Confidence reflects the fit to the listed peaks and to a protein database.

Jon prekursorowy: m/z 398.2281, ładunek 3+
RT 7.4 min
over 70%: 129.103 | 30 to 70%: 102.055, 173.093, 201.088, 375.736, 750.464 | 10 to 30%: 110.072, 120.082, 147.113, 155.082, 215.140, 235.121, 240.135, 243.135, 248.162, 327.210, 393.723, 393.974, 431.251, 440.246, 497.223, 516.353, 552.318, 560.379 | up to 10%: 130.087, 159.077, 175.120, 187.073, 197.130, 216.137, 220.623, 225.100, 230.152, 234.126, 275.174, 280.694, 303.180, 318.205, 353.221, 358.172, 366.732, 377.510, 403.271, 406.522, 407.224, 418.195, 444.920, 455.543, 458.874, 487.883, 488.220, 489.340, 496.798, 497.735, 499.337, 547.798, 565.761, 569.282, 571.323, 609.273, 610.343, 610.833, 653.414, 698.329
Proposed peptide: AEIEPHLKAGK [0.99]
Elemental formula: C53H89N15O16; Theoretical neutral mass: 1191.6612 Da; Share of listed intensity explained: 55%; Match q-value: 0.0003; Taxon: Acididesulfobacillus acetoxydans; Precursor neutral mass: 1191.662 Da
Annotation: 129.103 -> y1-H2O | 375.736 -> y7++ | 173.093 -> a2 | 102.055 -> immonium E | 750.464 -> y7 | 201.088 -> b2 | 110.072 -> immonium H | 431.251 -> y8-H2O++ | 516.353 -> y5 | 327.210 -> y6++ | 552.318 -> y10-H2O++ | 147.113 -> y1 | 496.798 -> y9++ | 653.414 -> y6 | 403.271 -> y4 | 130.087 -> y1-NH3 | 275.174 -> y3

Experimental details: The sample material stems from Acididesulfobacillus acetoxydans. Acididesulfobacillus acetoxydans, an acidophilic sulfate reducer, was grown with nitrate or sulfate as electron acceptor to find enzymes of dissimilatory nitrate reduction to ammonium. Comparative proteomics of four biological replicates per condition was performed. The sample: strain: DSM 29876; material: cells; medium: anoxic basal medium with glycerol and yeast extract; time: mid-exponential phase; treatment: nitrate as electron acceptor (20 mM nitrate). Protease for the digest: trypsin. How were the spectra acquired? On Orbitrap Exploris 480, using HCD.